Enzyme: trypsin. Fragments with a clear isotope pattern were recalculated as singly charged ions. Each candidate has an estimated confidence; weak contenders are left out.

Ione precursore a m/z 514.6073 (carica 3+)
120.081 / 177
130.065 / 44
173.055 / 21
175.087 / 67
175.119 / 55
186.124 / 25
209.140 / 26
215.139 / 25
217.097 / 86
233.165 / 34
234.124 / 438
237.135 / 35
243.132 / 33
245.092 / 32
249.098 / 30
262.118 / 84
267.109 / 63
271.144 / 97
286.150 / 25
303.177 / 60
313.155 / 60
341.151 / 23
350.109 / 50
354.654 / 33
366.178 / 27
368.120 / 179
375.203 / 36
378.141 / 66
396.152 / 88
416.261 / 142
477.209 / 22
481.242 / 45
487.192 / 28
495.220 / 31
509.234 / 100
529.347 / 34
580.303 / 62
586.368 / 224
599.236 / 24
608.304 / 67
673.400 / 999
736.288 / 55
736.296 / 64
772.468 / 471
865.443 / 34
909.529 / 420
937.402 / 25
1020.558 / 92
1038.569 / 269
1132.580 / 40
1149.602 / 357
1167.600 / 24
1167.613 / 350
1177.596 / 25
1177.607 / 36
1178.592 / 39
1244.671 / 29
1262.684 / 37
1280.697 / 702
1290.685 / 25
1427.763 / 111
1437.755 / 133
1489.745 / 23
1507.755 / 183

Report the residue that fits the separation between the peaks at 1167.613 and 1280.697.
Subtraction gives 113.084, which matches the residue mass of leucine or isoleucine (L/I) (113.084).

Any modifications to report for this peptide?
No, none to report.

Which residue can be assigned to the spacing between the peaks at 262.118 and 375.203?
The separation is 113.085, consistent with leucine or isoleucine (L/I) at residue mass 113.084.

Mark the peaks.
175.119  y1 +R
303.177  y2 +Q
416.261  y3 +L
529.347  y4 +L
586.368  y5 +G
673.400  y6 +S
772.468  y7 +V
909.529  y8 +H
1038.569  y9 +E
1167.613  y10 +E
1280.697  y11 +L
1427.763  y12 +F
262.118  b2 +NF
375.203  b3 +L
286.150  y2-NH3
1020.558  y9-H2O
1149.602  y10-H2O
1262.684  y11-H2O
245.092  b2-NH3
234.124  a2
209.140  int HV-CO
215.139  int LE-CO
237.135  int HV
243.132  int LE
249.098  int EH-H2O
267.109  int EH
366.178  int EHV
378.141  int EEH-H2O
396.152  int EEH
495.220  int EEHV
509.234  int LEEH
120.081  imm. F

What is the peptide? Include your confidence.
NFLEEHVSGLLQR
Assignment confidence: confident

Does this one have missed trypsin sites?
No missed sites.

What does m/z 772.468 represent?
Assignment for m/z 772.468: y7, i.e. the last 7 residues (VSGLLQR), charge 1+.

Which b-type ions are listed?
b2 and b3.